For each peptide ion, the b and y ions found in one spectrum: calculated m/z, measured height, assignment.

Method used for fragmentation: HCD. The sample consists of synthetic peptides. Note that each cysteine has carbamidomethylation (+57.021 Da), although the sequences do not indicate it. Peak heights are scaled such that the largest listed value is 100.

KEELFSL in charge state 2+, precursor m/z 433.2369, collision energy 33
mz 132.102 intens 100 (y1)
mz 219.134 intens 97 (y2)
mz 258.145 intens 16 (b2)
mz 366.202 intens 3 (y3)
mz 367.690 intens 3 (b6^2+)
mz 387.187 intens 15 (b3)
mz 500.271 intens 41 (b4)
mz 647.340 intens 35 (b5)
mz 734.372 intens 16 (b6)

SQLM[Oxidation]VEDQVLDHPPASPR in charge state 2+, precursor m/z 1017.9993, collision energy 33
mz 175.119 intens 3 (y1)
mz 216.098 intens 23 (b2)
mz 272.172 intens 4 (y2)
mz 329.182 intens 11 (b3)
mz 359.204 intens 10 (y3)
mz 476.217 intens 14 (b4)
mz 527.294 intens 17 (y5)
mz 575.286 intens 3 (b5)
mz 624.346 intens 100 (y6)
mz 761.405 intens 54 (y7)
mz 876.432 intens 15 (y8)
mz 947.414 intens 3 (b8)
mz 989.516 intens 17 (y9)
mz 1046.482 intens 4 (b9)
mz 1088.585 intens 9 (y10)
mz 1216.643 intens 8 (y11)
mz 1331.670 intens 10 (y12)
mz 1411.652 intens 8 (b12)
mz 1460.713 intens 10 (y13)
mz 1559.781 intens 4 (y14)

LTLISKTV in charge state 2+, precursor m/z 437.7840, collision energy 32
mz 118.086 intens 13 (y1)
mz 215.139 intens 100 (b2)
mz 219.134 intens 18 (y2)
mz 328.223 intens 13 (b3)
mz 330.718 intens 2 (y6^2+)
mz 347.229 intens 38 (y3)
mz 434.261 intens 91 (y4)
mz 547.345 intens 62 (y5)
mz 660.429 intens 50 (y6)
mz 757.482 intens 3 (b7)
mz 761.477 intens 24 (y7)

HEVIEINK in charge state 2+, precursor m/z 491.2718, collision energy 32
mz 147.113 intens 39 (y1)
mz 261.156 intens 58 (y2)
mz 267.109 intens 99 (b2)
mz 304.656 intens 1 (b5^2+)
mz 366.177 intens 54 (b3)
mz 374.240 intens 26 (y3)
mz 479.261 intens 41 (b4)
mz 503.282 intens 16 (y4)
mz 608.304 intens 100 (b5)
mz 616.366 intens 17 (y5)
mz 715.435 intens 38 (y6)
mz 721.388 intens 34 (b6)
mz 835.431 intens 10 (b7)
mz 844.477 intens 32 (y7)

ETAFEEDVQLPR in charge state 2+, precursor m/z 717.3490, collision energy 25
mz 175.119 intens 5 (y1)
mz 231.098 intens 15 (b2)
mz 272.172 intens 93 (y2)
mz 302.135 intens 30 (b3)
mz 385.256 intens 43 (y3)
mz 449.203 intens 12 (b4)
mz 493.251 intens 4 (y8^2+)
mz 513.314 intens 44 (y4)
mz 566.785 intens 14 (y9^2+)
mz 578.246 intens 11 (b5)
mz 602.304 intens 8 (y10^2+)
mz 612.383 intens 28 (y5)
mz 652.828 intens 2 (y11^2+)
mz 707.288 intens 5 (b6)
mz 727.410 intens 51 (y6)
mz 822.315 intens 5 (b7)
mz 856.452 intens 94 (y7)
mz 921.384 intens 6 (b8)
mz 985.495 intens 100 (y8)
mz 1049.442 intens 6 (b9)
mz 1132.563 intens 52 (y9)
mz 1162.526 intens 6 (b10)
mz 1203.600 intens 28 (y10)

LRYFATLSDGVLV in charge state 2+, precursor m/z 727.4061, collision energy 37
mz 118.086 intens 5 (y1)
mz 231.170 intens 53 (y2)
mz 270.192 intens 5 (b2)
mz 376.708 intens 4 (b6^2+)
mz 433.256 intens 5 (b3)
mz 476.766 intens 2 (b8^2+)
mz 562.790 intens 3 (b10^2+)
mz 580.324 intens 5 (b4)
mz 589.319 intens 1 (y6)
mz 651.361 intens 13 (b5)
mz 752.409 intens 27 (b6)
mz 865.493 intens 18 (b7)
mz 952.525 intens 7 (b8)
mz 1067.552 intens 45 (b9)
mz 1124.573 intens 100 (b10)
mz 1223.642 intens 32 (b11)
mz 1336.726 intens 2 (b12)

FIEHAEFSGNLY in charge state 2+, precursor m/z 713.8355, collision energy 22
mz 182.081 intens 23 (y1)
mz 261.160 intens 4 (b2)
mz 295.165 intens 28 (y2)
mz 409.208 intens 2 (y3)
mz 466.230 intens 3 (y4)
mz 481.224 intens 3 (b8^2+)
mz 509.735 intens 3 (b9^2+)
mz 527.261 intens 3 (b4)
mz 553.262 intens 10 (y5)
mz 566.757 intens 88 (b10^2+)
mz 598.298 intens 5 (b5)
mz 623.299 intens 100 (b11^2+)
mz 700.330 intens 5 (y6)
mz 727.341 intens 19 (b6)
mz 874.409 intens 23 (b7)
mz 961.441 intens 13 (b8)
mz 1018.463 intens 11 (b9)
mz 1132.506 intens 94 (b10)
mz 1166.511 intens 2 (y10)
mz 1245.590 intens 21 (b11)